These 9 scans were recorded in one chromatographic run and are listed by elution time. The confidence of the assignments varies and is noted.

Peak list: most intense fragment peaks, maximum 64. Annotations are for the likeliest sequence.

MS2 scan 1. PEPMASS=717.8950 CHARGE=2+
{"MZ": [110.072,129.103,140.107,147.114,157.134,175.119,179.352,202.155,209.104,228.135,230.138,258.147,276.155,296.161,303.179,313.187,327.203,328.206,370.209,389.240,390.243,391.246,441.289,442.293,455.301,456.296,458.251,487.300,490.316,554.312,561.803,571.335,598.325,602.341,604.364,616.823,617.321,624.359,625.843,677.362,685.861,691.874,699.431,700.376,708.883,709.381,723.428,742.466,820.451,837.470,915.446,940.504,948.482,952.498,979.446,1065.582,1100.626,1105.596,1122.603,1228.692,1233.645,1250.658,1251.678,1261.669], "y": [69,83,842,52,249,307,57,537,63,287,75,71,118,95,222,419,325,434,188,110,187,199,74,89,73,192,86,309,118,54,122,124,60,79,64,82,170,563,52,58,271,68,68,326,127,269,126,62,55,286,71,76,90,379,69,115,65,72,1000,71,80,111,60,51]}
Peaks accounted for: y1+ = 175.119 | y2+ = 303.179 | y3+ = 487.300 | y4+ = 624.359 | y5+ = 723.428 | y6+ = 837.470 | y7+ = 952.498 | y8+ = 1065.582 | y9+ = 1122.603 | y9++ = 561.803 | y10+ = 1250.658 | b2+ = 313.187 | b3+ = 370.209 | b5+ = 598.325 | y6-NH3+ = 820.451 | y10-NH3+ = 1233.645 | y10-H2O++ = 616.823 | y10-NH3++ = 617.321 | b2-NH3+ = 296.161 | a1+ = 157.134 | precursor-H2O++ = 708.883 | precursor-NH3++ = 709.381 | imm. H = 110.072
Proposed peptide: K[Propionyl]QGLDNVHK[Propionyl]QR
Conf.: highly likely
Other candidates: nothing close
Error: +1.1 ppm
Cleavages seen: 10 of 10
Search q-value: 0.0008
Measured neutral mass: 1433.775 Da

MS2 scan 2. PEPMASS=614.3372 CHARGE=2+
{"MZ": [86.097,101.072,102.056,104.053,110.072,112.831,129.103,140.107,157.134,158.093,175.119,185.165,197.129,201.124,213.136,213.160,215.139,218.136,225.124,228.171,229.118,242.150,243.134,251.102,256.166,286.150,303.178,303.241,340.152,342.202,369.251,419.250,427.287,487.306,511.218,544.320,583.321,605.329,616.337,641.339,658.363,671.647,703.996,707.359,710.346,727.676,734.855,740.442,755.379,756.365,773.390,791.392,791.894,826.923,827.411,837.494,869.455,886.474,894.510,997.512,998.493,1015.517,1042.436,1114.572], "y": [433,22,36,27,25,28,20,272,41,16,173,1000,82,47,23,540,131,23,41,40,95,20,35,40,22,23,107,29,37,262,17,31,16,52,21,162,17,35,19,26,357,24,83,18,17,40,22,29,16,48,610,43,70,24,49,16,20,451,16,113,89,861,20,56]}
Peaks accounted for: y1+ = 175.119 | y2+ = 303.178 | y4+ = 544.320 | y5+ = 658.363 | y6+ = 773.390 | y7+ = 886.474 | y8+ = 1015.517 | b2+ = 213.160 | b3+ = 342.202 | y1-NH3+ = 158.093 | y2-NH3+ = 286.150 | y5-NH3+ = 641.339 | y6-H2O+ = 755.379 | y6-NH3+ = 756.365 | y7-NH3+ = 869.455 | y8-H2O+ = 997.512 | y8-NH3+ = 998.493 | a2+ = 185.165 | precursor-H2O++ = 605.329 | int VE-CO = 201.124 | int EI-CO = 215.139 | int EI-H2O = 225.124 | int VE = 229.118 | int GK[Propionyl] = 242.150 | int EI = 243.134 | imm. L/I = 86.097 | imm. Q = 101.072 | imm. E = 102.056
Proposed peptide: LVEIDNGK[Propionyl]QR
Conf.: highly likely
Other candidates: nothing close
Error: -1.7 ppm
Cleavages seen: 7 of 9
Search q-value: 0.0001
Measured neutral mass: 1226.660 Da

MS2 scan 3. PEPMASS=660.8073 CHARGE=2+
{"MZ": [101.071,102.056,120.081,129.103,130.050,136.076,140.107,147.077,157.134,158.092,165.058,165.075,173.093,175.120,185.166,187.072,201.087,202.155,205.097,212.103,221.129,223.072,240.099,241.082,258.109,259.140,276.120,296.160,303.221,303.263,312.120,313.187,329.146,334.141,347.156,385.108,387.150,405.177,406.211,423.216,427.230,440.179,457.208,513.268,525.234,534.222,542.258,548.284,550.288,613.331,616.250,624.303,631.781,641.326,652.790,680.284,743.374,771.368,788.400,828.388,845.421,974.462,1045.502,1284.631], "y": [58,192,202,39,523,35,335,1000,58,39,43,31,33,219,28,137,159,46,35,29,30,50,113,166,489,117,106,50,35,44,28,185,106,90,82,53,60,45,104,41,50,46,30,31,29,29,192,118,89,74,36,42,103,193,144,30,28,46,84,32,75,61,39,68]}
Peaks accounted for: y1+ = 147.077 | y2+ = 276.120 | y3+ = 347.156 | y6+ = 680.284 | b2+ = 313.187 | b3+ = 427.230 | b4+ = 542.258 | b5+ = 641.326 | b6+ = 788.400 | b7+ = 845.421 | b7++ = 423.216 | b8+ = 974.462 | b9+ = 1045.502 | y1-NH3+ = 130.050 | y2-H2O+ = 258.109 | y3-H2O+ = 329.146 | b2-NH3+ = 296.160 | b4-NH3+ = 525.234 | b5-NH3+ = 624.303 | b6-NH3+ = 771.368 | b7-NH3+ = 828.388 | a1+ = 157.134 | a5+ = 613.331 | int EA-CO = 173.093 | int GE = 187.072 | int EA = 201.087 | int FG = 205.097 | int FGE = 334.141 | int GEAE = 387.150 | int FGEA = 405.177 | int QNDV = 457.208 | imm. Q = 101.071 | imm. E = 102.056 | imm. F = 120.081
Proposed peptide: [Propionyl]-KQNDVFGEAEQ
Conf.: about even
Other candidates: K[Propionyl]QNDVFGEAEQ, about even
The site of the modification is ambiguous.
Measured neutral mass: 1319.600 Da

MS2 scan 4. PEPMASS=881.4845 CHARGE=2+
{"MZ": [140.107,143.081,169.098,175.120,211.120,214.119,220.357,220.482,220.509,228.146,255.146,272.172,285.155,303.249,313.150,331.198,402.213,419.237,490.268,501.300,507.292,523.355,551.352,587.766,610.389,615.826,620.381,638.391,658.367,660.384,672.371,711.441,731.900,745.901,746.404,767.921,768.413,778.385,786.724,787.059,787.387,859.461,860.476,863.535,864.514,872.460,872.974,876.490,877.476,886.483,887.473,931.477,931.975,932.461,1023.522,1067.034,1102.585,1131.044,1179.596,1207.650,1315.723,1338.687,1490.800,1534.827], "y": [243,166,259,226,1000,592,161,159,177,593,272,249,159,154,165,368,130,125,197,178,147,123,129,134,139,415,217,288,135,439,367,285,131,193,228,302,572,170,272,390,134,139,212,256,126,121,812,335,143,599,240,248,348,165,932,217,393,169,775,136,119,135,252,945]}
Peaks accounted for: y1+ = 175.120 | y2+ = 272.172 | y3+ = 419.237 | y5+ = 660.384 | y7+ = 886.483 | y9+ = 1207.650 | y10+ = 1338.687 | y12+ = 1534.827 | y12++ = 767.921 | b2+ = 228.146 | b7+ = 876.490 | b9+ = 1102.585 | b10++ = 615.826 | b11++ = 672.371 | b12+ = 1490.800 | b12++ = 745.901 | y2-NH3+ = 255.146 | y3-NH3+ = 402.213 | b2-NH3+ = 211.120 | b7-NH3+ = 859.461 | precursor-NH3++ = 872.974 | int PVMK[Propionyl]HP = 746.404
Proposed peptide: ARPVMK[Propionyl]HPEQIFPR
Conf.: highly likely
Other candidates: nothing close
Error: +2.1 ppm
Cleavages seen: 9 of 13
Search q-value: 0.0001
Measured neutral mass: 1760.954 Da

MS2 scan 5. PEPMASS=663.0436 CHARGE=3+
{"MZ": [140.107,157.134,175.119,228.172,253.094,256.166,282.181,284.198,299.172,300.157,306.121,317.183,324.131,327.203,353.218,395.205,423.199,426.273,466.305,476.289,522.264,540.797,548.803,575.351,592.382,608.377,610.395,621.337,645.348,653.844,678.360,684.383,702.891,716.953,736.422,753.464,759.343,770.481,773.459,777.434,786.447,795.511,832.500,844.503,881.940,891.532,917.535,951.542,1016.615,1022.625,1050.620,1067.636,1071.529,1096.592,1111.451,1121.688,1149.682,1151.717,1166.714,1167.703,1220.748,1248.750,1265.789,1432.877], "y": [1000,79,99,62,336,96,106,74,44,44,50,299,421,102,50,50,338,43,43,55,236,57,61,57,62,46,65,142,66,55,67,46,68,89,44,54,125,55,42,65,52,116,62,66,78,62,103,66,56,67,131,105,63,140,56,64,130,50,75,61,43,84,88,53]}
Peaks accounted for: y2+ = 317.183 | y7+ = 891.532 | y14++ = 832.500 | b2+ = 253.094 | b3+ = 324.131 | b4+ = 423.199 | b5+ = 522.264 | b6+ = 621.337 | b7+ = 678.360 | b8+ = 777.434 | b10+ = 1096.592 | b10++ = 548.803 | b14++ = 786.447 | y2-H2O+ = 299.172 | y2-NH3+ = 300.157 | b3-H2O+ = 306.121 | a4+ = 395.205 | int VVG = 256.166 | int PPPK[Propionyl] = 476.289
Proposed peptide: DHAVVVGVYRPPPK[Propionyl]VK[Propionyl]N
Conf.: highly likely
Other candidates: nothing close
Error: +2.0 ppm
Cleavages seen: 10 of 16
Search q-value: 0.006
Measured neutral mass: 1986.109 Da

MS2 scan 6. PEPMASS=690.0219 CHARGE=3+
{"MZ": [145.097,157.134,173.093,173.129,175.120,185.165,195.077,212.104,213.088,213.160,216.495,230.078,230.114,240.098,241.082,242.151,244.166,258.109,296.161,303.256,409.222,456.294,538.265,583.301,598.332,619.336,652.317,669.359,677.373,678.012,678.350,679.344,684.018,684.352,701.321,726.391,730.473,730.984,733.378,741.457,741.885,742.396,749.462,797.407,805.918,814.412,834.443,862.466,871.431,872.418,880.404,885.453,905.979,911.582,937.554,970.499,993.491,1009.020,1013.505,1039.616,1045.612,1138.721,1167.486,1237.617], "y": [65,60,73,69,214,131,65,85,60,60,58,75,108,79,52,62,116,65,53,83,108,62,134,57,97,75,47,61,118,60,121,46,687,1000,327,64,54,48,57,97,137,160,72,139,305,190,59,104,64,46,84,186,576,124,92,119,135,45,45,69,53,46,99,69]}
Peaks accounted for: y1+ = 175.120 | y3+ = 409.222 | y4+ = 538.265 | y5+ = 701.321 | y6+ = 814.412 | y7+ = 885.453 | y8+ = 1013.505 | y10++ = 677.373 | y11++ = 741.885 | y12++ = 805.918 | y13++ = 862.466 | y14++ = 905.979 | y15++ = 970.499 | b2+ = 258.109 | b7+ = 871.431 | y11-NH3++ = 733.378 | y12-NH3++ = 797.407 | b2-H2O+ = 240.098 | b2-NH3+ = 241.082 | b9-H2O++ = 583.301 | b10-NH3+ = 1237.617 | a2+ = 230.114 | precursor-H2O+++ = 684.018 | precursor-NH3+++ = 684.352 | int LQ = 242.151 | int QERK[Propionyl] = 598.332
Proposed peptide: QESLQERK[Propionyl]QALYEYAR
Conf.: highly likely
Other candidates: nothing close
Error: +2.6 ppm
Cleavages seen: 14 of 15
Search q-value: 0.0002
Measured neutral mass: 2067.044 Da

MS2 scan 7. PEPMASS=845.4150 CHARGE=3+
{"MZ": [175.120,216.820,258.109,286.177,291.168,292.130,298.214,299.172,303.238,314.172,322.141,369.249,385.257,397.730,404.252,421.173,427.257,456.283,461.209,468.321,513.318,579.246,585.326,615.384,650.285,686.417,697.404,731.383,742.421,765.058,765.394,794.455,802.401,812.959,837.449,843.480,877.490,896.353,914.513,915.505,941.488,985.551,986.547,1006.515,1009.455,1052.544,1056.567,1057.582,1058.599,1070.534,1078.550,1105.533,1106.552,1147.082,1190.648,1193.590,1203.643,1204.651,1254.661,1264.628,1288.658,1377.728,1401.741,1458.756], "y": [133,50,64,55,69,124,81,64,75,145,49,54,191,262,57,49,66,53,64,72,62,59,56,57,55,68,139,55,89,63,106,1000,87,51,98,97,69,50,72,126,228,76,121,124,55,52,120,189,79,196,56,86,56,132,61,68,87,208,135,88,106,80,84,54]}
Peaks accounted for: y1+ = 175.120 | y3+ = 385.257 | y6+ = 697.404 | y7+ = 794.455 | y7++ = 397.730 | y8+ = 941.488 | y9+ = 1070.534 | y10+ = 1254.661 | b3+ = 322.141 | b5+ = 579.246 | b6+ = 650.285 | b8+ = 896.353 | y8-CH4SO+ = 877.490 | b17-H2O++ = 1009.455 | int YQE = 421.173 | int SK[Propionyl]K[Propionyl] = 456.283 | int K[Propionyl]EM[Oxidation] = 461.209 | int SK[Propionyl]K[Propionyl]E = 585.326
Proposed peptide: SAYQEAMDISK[Propionyl]K[Propionyl]EM[Oxidation]PPTNPIR
Conf.: highly likely
Other candidates: nothing close
Error: +1.5 ppm
Cleavages seen: 11 of 20
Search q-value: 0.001
Measured neutral mass: 2533.223 Da

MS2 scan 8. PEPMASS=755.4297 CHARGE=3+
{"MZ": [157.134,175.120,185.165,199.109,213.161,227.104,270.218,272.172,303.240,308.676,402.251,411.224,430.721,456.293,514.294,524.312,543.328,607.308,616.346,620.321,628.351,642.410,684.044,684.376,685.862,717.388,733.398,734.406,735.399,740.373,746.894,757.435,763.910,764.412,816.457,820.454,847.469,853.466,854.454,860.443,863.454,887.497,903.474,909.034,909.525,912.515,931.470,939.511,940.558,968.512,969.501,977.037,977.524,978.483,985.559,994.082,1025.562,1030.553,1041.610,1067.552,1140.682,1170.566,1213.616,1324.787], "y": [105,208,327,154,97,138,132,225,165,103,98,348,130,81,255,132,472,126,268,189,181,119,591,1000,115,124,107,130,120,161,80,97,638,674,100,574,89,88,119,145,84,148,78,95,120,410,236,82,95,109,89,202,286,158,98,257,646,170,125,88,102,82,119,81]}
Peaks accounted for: y1+ = 175.120 | y2+ = 272.172 | y8++ = 514.294 | y10++ = 628.351 | y11++ = 685.862 | y12++ = 735.399 | y13++ = 763.910 | y14++ = 820.454 | y15++ = 912.515 | y16++ = 977.037 | y17++ = 1025.562 | y17+++ = 684.044 | b2+ = 213.161 | b16++ = 939.511 | y16-NH3++ = 968.512 | a2+ = 185.165 | int PEK[Propionyl] = 411.224 | int LPEK[Propionyl] = 524.312 | y17+++ iso1 = 684.376 | y13++ iso1 = 764.412
Proposed peptide: VLPEK[Propionyl]LGVDLDAQTWRIPR at M+2
Conf.: highly likely
Other candidates: nothing close
Cleavages seen: 12 of 18
Measured neutral mass: 2263.267 Da (M+2 peak)

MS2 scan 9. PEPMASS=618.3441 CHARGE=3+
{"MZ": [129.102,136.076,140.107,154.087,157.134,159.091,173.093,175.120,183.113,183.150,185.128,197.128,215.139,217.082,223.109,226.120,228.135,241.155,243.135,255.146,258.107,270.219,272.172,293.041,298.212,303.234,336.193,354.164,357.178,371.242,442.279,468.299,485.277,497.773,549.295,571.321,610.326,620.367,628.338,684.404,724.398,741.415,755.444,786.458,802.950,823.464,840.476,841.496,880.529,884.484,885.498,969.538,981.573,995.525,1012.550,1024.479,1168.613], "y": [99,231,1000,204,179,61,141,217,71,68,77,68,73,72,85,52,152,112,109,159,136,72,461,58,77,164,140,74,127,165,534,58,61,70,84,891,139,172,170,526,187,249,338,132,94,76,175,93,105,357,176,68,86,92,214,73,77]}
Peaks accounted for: y1+ = 175.120 | y2+ = 272.172 | y3+ = 371.242 | y4+ = 442.279 | y5+ = 571.321 | y6+ = 684.404 | y7+ = 755.444 | y8+ = 884.484 | y9+ = 1012.550 | b2+ = 228.135 | b3+ = 357.178 | b5+ = 628.338 | b6+ = 741.415 | b7+ = 840.476 | b9++ = 549.295 | b10+ = 1168.613 | y2-NH3+ = 255.146 | y9-NH3+ = 995.525 | y9-H2O++ = 497.773 | b5-H2O+ = 610.326 | b6-NH3+ = 724.398 | b7-NH3+ = 823.464 | int AL-CO = 157.134 | int AL = 185.128 | int VP = 197.128 | int LE-CO = 215.139 | int ES = 217.082 | int LE = 243.135 | int QE = 258.107 | int K[Propionyl]L-CO = 270.219 | int K[Propionyl]L = 298.212
Proposed peptide: LNESK[Propionyl]LVQEALEAVPR at M+1
Conf.: highly likely
Other candidates: nothing close
Cleavages seen: 13 of 15
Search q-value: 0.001
Measured neutral mass: 1852.010 Da (M+1 peak)

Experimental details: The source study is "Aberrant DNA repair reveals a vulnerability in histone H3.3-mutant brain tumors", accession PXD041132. Source organism: Homo sapiens. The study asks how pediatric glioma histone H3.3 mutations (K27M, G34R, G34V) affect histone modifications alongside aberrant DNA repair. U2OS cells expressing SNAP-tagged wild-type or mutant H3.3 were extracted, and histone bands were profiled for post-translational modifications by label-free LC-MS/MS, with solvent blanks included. Total extracts run on SDS-PAGE; histone and SNAP-H3.3 bands excised, propionylated, trypsin digested, C8 StageTip cleaned; C18 nanoLC 50-min gradient, Q Exactive HF DDA top10. Recorded for this sample: strain: U2OS; material: cells (histone gel bands from total extract). Enzyme used for proteolysis: trypsin. Instrument: Q Exactive HF; fragmentation: HCD.